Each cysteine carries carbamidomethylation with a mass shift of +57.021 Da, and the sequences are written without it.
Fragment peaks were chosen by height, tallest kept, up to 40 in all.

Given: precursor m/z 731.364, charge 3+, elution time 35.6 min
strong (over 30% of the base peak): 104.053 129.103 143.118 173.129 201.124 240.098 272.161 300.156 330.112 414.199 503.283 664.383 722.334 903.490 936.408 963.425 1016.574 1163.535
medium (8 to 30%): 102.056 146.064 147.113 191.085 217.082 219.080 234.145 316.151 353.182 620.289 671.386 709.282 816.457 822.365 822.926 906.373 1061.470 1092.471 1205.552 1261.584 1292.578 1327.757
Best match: MSESLDSDPTIISGQKPGTTK [90%]
Modified residues: none | Elemental formula: C91H154N24O36S | Theoretical neutral mass: 2191.0678 Da | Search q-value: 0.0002 | Protein: Ras-related protein Rab-3-like (LOC116298176, A0A6P8IC04) | Stretches of unproven order: M1-S2, E3-L5, D6-D8, P9-I11, G14-K16, P17-T20
Assigned peaks: 147.113 [y1], 503.283 [y5], 816.457 [y8], 903.490 [y9], 1016.574 [y10], 1327.757 [y13], 664.383 [y13(2+)], 822.926 [y16(2+)], 219.080 [b2], 129.103 [y1-H2O], 330.112 [b3-H2O], 191.085 [a2], 316.151 [int SLD], 102.056 [imm E], 104.053 [imm M]

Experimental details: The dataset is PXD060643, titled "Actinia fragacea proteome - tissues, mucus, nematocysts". The sample was obtained from Actinia fragacea. Recorded for this sample: extract: SDT buffer protein extract, trypsin digest. The proteins underwent trypsin digestion. The measurements used Q Exactive HF as the mass spectrometer and HCD for fragmentation.